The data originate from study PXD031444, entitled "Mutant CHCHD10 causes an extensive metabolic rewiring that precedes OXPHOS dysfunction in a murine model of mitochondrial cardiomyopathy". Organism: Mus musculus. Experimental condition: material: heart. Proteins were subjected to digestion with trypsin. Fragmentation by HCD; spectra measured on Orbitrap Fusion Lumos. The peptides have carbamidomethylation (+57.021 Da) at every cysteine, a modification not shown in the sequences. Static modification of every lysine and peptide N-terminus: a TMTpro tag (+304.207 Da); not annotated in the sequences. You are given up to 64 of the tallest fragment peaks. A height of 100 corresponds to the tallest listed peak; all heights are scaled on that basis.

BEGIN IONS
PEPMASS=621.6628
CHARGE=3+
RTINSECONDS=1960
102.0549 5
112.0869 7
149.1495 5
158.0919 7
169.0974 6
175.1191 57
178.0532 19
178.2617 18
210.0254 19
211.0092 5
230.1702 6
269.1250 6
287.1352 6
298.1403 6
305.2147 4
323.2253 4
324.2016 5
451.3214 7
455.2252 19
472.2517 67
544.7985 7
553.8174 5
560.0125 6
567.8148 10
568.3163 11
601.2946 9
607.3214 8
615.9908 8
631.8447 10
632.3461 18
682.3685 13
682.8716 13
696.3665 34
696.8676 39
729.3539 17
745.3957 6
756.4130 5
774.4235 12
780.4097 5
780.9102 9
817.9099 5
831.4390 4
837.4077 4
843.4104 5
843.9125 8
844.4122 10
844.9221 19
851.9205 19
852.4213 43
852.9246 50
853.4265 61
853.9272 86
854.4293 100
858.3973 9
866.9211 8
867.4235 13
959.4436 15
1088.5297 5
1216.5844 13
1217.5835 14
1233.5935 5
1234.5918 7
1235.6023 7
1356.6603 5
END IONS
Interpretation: WRGSLTEQEPAER 0.99
Modifications: only the fixed ones | Elemental formula: C74[13C]7H128N22[15N]2O26 | Protein's organism: Mus musculus | Precursor neutral mass: 1861.967 Da
Annotation: imm(E) (102.05) | imm(R-NH3) (112.09) | y1-NH3 (158.09) | y1 (175.12) | y2-NH3 (287.14) | int EPA (298.14) | intact tag (305.21) | b2++ (324.20) | y4-NH3 (455.23) | y4 (472.25) | b7++ (567.81) | b7++ iso1 (568.32) | y5 (601.29) | p-NH3+++ (615.99) | b8++ (631.84) | b9++ (696.37) | b9++ iso1 (696.87) | y6 (729.35) | b4-NH3 (774.42) | b11++ (780.41) | y7 (858.40) | y8 (959.44) | y11 (1216.58) | y11 iso1 (1217.58)